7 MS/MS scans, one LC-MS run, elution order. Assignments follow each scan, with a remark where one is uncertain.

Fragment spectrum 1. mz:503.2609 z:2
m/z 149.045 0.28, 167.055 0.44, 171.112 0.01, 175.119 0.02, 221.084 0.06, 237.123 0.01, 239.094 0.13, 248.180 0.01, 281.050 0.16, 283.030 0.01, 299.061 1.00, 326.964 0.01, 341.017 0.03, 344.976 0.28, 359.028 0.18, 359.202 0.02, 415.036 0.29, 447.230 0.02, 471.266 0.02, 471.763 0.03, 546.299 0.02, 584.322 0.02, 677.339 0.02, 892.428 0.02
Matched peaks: y1 +R 175.119, y4 +SNA 447.230, y5 +V 546.299, y6 +M 677.339, y9 +GGT 892.428, b2 +LG 171.112
Assignment: LGGTMVSNAR, probability 90%

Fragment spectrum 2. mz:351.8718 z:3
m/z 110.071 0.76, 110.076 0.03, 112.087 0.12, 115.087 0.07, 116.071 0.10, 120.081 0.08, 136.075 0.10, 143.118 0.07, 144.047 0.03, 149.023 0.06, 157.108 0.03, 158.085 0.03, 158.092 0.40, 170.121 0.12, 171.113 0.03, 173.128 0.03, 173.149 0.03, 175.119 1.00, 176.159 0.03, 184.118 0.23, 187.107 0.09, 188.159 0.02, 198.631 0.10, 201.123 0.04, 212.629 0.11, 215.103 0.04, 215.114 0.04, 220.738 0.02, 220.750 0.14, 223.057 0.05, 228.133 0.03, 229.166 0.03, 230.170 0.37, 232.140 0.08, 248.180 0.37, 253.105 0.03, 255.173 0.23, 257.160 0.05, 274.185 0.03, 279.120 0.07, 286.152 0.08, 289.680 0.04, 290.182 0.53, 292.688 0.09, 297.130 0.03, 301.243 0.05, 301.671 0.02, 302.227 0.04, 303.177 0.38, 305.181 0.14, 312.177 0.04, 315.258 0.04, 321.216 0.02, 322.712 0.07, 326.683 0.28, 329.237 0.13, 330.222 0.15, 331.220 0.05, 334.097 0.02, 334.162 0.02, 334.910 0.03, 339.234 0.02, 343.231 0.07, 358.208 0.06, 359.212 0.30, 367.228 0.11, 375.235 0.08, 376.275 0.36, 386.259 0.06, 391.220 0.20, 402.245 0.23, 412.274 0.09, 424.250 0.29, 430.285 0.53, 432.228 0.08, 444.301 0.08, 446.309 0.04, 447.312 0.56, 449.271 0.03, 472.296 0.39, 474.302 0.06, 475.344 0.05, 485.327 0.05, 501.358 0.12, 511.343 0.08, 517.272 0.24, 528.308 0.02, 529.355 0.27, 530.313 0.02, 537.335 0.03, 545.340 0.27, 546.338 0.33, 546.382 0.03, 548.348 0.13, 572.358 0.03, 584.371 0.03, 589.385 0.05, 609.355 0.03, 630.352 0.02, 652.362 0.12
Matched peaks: y1 +R 175.119, y2 +G 232.140, y3 +A 303.177, y4 +V 402.245, y5 +D 517.272, y6 +L 630.352, b1 +(tmt)-H 367.228, b1++ 184.118, b2 +G 424.250, b2++ 212.629, b3 +L 537.335, b4 +D 652.362, b4++ 326.683, y1-H2O 157.108, y1-NH3 158.092, y2-NH3 215.114, y3-NH3 286.152, a1 339.234, VAG internal 228.133, immonium H 110.071, immonium R-NH3 112.087, whole tag 230.170
Assignment: (tmt)-HGLDVAGR, probability 99%

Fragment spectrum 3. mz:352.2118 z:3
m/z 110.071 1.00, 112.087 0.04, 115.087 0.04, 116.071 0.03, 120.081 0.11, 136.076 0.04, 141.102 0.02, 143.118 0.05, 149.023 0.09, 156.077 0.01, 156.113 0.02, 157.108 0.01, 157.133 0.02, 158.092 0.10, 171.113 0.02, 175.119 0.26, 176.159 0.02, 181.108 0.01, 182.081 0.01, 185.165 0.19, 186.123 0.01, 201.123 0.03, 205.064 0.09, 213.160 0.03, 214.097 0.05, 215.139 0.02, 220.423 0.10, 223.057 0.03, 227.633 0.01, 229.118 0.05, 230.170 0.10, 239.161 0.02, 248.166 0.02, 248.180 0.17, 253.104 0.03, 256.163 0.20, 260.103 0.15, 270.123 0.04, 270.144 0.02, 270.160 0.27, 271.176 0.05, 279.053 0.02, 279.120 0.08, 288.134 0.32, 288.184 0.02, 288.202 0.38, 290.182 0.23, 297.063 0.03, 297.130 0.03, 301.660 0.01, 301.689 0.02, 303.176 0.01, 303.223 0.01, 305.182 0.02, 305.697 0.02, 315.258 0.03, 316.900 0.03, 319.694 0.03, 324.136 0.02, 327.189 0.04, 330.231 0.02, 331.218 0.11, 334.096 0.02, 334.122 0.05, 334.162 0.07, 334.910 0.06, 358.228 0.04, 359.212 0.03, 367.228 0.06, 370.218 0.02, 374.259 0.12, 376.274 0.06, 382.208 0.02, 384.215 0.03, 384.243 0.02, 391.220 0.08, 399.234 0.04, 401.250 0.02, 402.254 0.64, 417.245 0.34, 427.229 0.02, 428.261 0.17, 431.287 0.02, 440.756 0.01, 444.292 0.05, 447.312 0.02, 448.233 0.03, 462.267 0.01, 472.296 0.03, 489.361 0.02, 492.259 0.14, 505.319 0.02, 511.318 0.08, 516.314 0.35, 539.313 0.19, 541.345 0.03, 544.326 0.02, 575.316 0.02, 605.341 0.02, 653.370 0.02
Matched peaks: y1 +R 175.119, y2 +L 288.202, y3 +E 417.245, y4 +V 516.314, y5 +H 653.370, y5++ 327.189, b1 +(tmt)-T 331.218, b2 +A 402.254, b3 +H 539.313, b3++ 270.160, b4++ +V 319.694, b5++ +E 384.215, b6++ +L 440.756, y1-H2O 157.108, y1-NH3 158.092, y2-NH3 271.176, y3-H2O 399.234, b2-H2O 384.243, a1 303.223, a2 374.259, a3 511.318, VE-CO internal 201.123, VE internal 229.118, immonium H 110.071, immonium R-NH3 112.087, whole tag 230.170
Assignment: (tmt)-TAHVELR, probability 99%

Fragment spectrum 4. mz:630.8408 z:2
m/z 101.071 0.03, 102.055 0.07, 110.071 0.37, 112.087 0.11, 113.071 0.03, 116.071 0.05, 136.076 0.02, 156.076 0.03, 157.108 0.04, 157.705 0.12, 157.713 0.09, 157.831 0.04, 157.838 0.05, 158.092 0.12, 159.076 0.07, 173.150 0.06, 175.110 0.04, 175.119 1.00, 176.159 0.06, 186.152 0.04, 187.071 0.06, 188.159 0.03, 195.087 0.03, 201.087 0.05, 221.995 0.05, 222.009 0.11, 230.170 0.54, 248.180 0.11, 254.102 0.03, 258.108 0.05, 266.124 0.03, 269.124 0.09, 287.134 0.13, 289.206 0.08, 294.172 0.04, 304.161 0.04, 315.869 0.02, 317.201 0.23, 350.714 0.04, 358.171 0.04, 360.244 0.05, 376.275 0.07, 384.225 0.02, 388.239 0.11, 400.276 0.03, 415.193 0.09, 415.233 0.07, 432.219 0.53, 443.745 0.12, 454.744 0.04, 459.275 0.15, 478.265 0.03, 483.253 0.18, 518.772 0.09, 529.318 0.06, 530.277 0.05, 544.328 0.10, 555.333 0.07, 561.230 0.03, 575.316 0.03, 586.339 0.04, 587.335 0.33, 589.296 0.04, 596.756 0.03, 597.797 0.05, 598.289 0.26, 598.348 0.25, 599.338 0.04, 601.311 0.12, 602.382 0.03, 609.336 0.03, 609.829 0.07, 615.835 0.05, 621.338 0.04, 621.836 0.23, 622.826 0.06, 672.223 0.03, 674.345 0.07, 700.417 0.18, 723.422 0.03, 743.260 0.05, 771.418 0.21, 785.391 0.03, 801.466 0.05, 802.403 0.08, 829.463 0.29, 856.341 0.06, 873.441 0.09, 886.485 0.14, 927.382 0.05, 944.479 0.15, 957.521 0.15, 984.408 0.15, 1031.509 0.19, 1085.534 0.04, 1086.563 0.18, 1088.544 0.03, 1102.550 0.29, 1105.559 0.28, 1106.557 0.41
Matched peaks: y1 +R 175.119, y2 +E 304.161, y4 +GA 432.219, y6 +LQ(deam) 674.345, y7 +Q 802.403, y8 +A 873.441, y9 +A 944.479, b1 +(tmt)-S 317.201, b2 +A 388.239, b3 +A 459.275, b4 +Q 587.335, b5 +L 700.417, b6 +Q(deam) 829.463, b7 +G 886.485, b8 +A 957.521, b9 +E 1086.563, y1-H2O 157.108, y1-NH3 158.092, y2-NH3 287.134, y3-NH3 358.171, y4-NH3 415.193, a1 289.206, a2 360.244, a6 801.466, prec-H2O++ 621.836, Q(deam)G-CO internal 159.076, Q(deam)G internal 187.071, AE internal 201.087, Q(deam)GA internal 258.108, AAQL internal 384.225, immonium Q 101.071, immonium E 102.055, immonium R-NH3 112.087, whole tag 230.170
Assignment: (tmt)-SAAQLQ(deam)GAER, probability 99%

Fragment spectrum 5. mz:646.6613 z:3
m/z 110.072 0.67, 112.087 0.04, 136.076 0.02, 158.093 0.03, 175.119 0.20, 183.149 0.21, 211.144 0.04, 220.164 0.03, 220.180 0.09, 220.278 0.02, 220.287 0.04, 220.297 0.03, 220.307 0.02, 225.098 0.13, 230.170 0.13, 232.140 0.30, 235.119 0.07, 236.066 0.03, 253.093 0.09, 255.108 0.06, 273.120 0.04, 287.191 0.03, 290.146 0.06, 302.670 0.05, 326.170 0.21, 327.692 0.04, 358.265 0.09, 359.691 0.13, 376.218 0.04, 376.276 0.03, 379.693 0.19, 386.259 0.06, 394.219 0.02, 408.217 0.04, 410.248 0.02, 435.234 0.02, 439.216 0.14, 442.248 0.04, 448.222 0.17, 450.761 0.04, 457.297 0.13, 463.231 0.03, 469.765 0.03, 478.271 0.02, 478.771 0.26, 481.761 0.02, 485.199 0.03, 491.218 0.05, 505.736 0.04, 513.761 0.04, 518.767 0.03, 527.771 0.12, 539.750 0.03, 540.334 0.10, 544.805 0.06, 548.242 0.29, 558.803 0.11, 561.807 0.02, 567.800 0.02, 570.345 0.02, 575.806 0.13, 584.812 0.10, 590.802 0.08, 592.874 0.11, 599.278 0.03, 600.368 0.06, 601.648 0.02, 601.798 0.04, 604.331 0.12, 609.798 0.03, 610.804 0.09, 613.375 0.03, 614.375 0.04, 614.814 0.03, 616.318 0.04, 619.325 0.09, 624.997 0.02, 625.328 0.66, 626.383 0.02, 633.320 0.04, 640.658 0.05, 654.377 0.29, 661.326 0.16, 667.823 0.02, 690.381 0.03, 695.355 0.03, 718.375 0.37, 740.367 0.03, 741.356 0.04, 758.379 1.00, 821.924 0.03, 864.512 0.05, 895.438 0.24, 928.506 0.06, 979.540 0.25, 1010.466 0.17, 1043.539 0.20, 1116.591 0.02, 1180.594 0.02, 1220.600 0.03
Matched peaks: none made
Assignment: none found

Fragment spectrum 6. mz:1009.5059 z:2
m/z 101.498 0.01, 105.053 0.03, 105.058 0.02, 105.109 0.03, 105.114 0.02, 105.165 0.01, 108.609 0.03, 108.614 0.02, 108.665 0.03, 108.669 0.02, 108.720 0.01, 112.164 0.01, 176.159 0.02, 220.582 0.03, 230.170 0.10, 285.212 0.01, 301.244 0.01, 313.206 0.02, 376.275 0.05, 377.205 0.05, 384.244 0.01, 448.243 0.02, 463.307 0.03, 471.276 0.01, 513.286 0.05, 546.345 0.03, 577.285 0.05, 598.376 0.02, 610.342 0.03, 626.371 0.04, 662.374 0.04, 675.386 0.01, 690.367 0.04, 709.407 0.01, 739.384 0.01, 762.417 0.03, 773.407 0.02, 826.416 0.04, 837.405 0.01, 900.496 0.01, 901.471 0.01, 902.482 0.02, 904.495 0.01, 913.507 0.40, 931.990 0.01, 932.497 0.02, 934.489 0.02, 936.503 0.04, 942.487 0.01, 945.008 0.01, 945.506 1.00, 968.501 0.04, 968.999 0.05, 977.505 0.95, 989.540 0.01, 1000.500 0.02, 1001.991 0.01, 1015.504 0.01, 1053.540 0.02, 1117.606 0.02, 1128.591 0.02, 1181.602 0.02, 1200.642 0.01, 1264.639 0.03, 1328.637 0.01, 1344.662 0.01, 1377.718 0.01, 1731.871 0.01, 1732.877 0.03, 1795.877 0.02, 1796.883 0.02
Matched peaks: y1 +K(tmt) 376.275, y2 +S 463.307, y3 +M(ox) 610.342, y4 +E 739.384, y5 +S 826.416, y7 +NI 1053.540, y9 +GA 1181.602, b5 837.405, y3-CH4SO 546.345, y4-CH4SO 675.386, y5-CH4SO 762.417, y7-CH4SO 989.540, y9-CH4SO 1117.606, prec-CH4SO++ 977.505, prec-H2O++ 1000.500, whole tag 230.170
Assignment: (tmt)-MAEIM(diox)GANISEM(ox)SK(tmt), probability 20%; alternatively (tmt)-M(diox)AEIMGANISEM(ox)SK(tmt), probability 20%
Positional isomers that this scan does not fully resolve.

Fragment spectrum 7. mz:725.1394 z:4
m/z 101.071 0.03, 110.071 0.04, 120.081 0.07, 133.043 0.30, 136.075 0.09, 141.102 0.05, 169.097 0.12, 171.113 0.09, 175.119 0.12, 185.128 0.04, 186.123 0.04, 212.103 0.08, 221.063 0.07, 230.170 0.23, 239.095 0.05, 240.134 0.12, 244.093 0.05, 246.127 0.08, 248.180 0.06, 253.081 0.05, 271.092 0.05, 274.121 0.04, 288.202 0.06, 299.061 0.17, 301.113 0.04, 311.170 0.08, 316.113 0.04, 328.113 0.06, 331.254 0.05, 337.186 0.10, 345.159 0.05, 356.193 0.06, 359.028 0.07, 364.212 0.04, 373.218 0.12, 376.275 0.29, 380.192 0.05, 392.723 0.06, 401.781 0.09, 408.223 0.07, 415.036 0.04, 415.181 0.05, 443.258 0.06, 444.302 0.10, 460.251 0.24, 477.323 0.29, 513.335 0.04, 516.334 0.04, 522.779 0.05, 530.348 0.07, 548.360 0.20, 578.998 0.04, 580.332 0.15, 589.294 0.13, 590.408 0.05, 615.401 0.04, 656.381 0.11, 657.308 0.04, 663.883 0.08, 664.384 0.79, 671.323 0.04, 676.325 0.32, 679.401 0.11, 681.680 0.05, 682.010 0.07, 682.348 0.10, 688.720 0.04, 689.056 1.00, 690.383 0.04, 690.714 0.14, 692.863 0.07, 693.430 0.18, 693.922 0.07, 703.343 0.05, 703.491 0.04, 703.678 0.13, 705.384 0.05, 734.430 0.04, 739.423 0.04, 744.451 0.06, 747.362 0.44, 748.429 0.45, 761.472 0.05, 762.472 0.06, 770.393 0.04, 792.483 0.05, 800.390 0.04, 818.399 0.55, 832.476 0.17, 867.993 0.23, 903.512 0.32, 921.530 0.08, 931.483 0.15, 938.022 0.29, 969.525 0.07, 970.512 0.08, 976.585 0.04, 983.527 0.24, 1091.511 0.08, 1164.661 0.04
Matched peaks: y1 +R 175.119, y3 +PT 373.218, y4 +S 460.251, y5 +E 589.294, y6 +S 676.325, y7 +A 747.362, y8 +A 818.399, y9 +I 931.483, y10 +C(cam) 1091.511, b2 +(tmt)-TL 444.302, b4 +PD 656.381, b8 970.512, b9++ +K(tmt) 664.384, b11++ +PA 748.429, b13++ +PA 832.476, b14++ +A 867.993, b15++ +A 903.512, b16++ +C(cam) 983.527, y3-NH3 356.193, y8-H2O 800.390, b11-H2O++ 739.423, APA internal 240.134, DAG internal 244.093, APAA internal 311.170, PAPA internal 337.186, AC(cam)I internal 345.159, PAPAA internal 408.223, ESPT internal 415.181, immonium C(cam) 133.043, whole tag 230.170
Assignment: (tmt)-TLPDAGADK(tmt)PAPAAAC(cam)IAASESPTR with an M+1 precursor, probability 99%

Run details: This one is from Oceanidesulfovibrio marinus. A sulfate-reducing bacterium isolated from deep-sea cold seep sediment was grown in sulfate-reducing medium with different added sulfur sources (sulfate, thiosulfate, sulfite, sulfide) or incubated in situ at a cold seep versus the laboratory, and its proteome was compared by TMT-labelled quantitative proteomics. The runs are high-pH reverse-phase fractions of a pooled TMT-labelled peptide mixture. Sample conditions: run type: fraction series; strain: CS1; material: cells. The protein sample was treated with trypsin for digestion. Instrument: Q Exactive Plus, HCD.